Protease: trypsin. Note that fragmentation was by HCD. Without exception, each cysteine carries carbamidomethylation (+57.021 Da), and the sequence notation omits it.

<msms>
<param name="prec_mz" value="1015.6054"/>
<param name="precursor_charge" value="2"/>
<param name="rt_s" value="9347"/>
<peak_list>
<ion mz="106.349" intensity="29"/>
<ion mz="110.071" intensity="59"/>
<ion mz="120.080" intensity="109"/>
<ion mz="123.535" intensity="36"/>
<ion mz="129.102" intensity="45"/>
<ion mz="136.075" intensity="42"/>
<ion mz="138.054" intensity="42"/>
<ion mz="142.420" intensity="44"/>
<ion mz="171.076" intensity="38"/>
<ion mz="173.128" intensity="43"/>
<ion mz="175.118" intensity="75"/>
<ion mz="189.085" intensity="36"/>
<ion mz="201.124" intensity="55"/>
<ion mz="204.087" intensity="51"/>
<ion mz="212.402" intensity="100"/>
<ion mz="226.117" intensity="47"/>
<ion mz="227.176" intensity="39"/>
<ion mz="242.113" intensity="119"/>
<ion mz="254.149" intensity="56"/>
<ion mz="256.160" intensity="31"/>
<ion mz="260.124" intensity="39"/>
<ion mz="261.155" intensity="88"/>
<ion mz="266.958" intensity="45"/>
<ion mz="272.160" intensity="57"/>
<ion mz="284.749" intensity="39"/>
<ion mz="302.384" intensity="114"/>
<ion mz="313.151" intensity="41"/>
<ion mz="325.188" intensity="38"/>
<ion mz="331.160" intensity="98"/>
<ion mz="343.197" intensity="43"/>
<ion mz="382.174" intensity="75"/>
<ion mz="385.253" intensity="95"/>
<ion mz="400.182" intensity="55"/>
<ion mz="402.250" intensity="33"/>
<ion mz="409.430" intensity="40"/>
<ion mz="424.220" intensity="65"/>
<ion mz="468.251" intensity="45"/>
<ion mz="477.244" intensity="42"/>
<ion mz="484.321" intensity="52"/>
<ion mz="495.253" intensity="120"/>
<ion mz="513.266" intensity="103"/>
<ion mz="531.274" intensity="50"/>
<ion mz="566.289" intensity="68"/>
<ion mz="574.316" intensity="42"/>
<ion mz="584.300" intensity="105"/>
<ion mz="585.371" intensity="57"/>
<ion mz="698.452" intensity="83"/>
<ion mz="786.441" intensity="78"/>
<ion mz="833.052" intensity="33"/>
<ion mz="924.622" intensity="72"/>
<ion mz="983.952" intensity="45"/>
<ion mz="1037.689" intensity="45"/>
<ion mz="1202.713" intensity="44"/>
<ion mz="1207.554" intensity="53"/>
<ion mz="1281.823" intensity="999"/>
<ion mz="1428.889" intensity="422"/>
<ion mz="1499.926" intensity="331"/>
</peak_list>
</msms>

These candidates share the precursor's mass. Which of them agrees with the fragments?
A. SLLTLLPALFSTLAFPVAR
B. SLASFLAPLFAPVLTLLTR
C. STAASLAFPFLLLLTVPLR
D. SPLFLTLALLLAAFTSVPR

Option C.

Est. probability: 0.85
Next best: STAASLAFPFILILTVPLR, 0.15
Fragment ions under the best match: y11+ at 1281.82, y12+ at 1428.89, y13+ at 1499.93, b3-H2O+ at 242.11, F immonium at 120.08, b7-H2O+ at 584.30, b6-H2O+ at 513.27, b4+ at 331.16, y3+ at 385.25, int. FL at 261.16, y6+ at 698.45, y1+ at 175.12, y8+ at 924.62, y5+ at 585.37, int. ASL at 272.16, int. ASL-H2O at 254.15, b5-H2O+ at 400.18, int. SL at 201.12, y4+ at 484.32, b6+ at 531.27, y9+ at 1037.69, int. SL-CO at 173.13, int. AASL at 343.20, b4-H2O+ at 313.15, int. LL at 227.18, b3+ at 260.12, b2-H2O+ at 171.08, b2+ at 189.09